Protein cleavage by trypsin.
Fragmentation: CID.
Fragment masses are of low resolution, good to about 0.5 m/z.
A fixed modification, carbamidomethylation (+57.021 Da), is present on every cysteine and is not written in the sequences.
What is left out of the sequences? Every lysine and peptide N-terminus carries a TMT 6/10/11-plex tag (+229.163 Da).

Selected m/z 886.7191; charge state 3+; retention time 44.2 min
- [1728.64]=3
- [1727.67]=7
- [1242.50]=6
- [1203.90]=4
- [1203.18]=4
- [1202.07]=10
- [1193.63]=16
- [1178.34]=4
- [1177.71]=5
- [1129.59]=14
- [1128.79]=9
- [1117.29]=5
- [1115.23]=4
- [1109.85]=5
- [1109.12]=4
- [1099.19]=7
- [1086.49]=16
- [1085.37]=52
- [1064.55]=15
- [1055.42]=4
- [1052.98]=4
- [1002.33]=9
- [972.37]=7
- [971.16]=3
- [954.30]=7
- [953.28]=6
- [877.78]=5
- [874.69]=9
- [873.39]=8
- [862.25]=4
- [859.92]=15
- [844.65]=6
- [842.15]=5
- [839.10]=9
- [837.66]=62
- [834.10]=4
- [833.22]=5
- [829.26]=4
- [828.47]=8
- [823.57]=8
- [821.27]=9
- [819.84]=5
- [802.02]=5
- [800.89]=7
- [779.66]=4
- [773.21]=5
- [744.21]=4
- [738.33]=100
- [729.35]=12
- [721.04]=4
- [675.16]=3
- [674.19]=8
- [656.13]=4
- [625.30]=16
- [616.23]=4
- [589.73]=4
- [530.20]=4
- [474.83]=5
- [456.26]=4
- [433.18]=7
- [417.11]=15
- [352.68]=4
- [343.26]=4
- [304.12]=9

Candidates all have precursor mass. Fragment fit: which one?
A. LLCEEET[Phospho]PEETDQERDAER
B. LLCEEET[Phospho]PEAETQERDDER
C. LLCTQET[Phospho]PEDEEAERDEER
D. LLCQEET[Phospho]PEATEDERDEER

The answer is D, LLCQEET[Phospho]PEATEDERDEER.

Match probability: 99%
Peak identities: y2 +ER at 304.12; y3 +E at 433.18; y5^2 +RD at 352.68; y6 +E at 833.22; y7^2 +D at 474.83; y9^2 +TE at 589.73; y10^2 +A at 625.30; y12^2 +PE at 738.33; b1 +L at 343.26; b2 +L at 456.26; b4 +CQ at 744.21; b5 +E at 873.39; b6 +E at 1002.33; b18^2 at 1242.50; y4-H2O at 530.20; y13-H2O^2 at 819.84; y14-H3PO4^2 at 844.65; y17-H3PO4^2 at 1052.98; b7-H3PO4 at 1085.37; b13-H3PO4 at 1727.67; b16-H3PO4^2 at 1064.55; b17-H3PO4^2 at 1128.79; b18-H3PO4^2 at 1193.63; y6^2 or y10^3 at 417.11; b7-H3PO4 isotope at 1086.49; b13-H3PO4 isotope at 1728.64